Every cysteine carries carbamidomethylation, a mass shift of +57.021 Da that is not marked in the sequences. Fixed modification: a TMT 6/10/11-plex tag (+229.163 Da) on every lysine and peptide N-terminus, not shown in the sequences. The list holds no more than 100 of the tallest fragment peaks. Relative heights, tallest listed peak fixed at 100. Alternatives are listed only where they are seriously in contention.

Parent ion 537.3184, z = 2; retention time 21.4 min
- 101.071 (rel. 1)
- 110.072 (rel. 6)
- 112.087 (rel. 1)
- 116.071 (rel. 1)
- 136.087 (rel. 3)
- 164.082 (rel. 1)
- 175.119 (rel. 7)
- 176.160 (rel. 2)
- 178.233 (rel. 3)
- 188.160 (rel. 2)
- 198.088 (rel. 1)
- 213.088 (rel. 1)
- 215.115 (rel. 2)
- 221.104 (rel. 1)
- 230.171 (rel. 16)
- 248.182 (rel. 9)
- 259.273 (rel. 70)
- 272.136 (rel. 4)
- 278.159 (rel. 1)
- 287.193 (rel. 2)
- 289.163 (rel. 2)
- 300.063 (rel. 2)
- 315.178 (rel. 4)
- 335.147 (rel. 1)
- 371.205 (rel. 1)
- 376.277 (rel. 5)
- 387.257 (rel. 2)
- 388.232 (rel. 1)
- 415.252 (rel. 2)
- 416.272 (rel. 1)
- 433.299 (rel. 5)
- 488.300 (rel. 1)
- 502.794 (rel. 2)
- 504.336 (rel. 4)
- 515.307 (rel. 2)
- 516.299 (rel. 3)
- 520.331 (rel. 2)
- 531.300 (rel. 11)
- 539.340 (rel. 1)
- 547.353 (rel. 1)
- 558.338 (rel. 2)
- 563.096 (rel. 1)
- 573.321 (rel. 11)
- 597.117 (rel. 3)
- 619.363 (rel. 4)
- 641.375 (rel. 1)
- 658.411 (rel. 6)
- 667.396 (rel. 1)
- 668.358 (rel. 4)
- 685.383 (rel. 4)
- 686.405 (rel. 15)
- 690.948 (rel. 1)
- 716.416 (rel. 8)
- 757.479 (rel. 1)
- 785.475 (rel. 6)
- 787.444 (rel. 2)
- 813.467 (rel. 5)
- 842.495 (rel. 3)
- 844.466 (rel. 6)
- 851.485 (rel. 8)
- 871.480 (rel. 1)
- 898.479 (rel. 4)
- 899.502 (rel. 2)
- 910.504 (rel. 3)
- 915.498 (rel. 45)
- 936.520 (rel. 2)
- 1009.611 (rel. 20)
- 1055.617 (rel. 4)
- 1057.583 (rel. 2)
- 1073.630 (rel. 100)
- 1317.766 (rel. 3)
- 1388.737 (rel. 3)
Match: GQTGLVGGR
Posterior probability: 90%
PTMs: only the fixed ones
Molecular formula: C42[13C]4H81N14[15N]O14
Explained intensity: 41%
Backbone bonds with an ion: 8 of 8
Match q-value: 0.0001
Protein match: Corrinoid adenosyltransferase (yvqK, O34899)
Residues: 11-19
Neutral mass: 1072.622 Da
Annotation:
* 101.071 = Q immonium
* 112.087 = R-NH3 immonium
* 175.119 = y1
* 215.115 = y2-NH3
* 230.171 = whole tag
* 272.136 = y3-NH3
* 287.193 = b1
* 289.163 = y3
* 371.205 = y4-NH3
* 387.257 = a2
* 388.232 = y4
* 415.252 = b2
* 488.300 = a3
* 516.299 = b3
* 558.338 = y6
* 573.321 = b4
* 641.375 = y7-H2O
* 658.411 = a5
* 686.405 = b5
* 757.479 = a6
* 785.475 = b6
* 787.444 = y8
* 842.495 = b7
* 1073.630 = precursor

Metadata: Derived from Bacillus subtilis PY79. Proteins were digested with trypsin. The mass spectrometer was Orbitrap Fusion.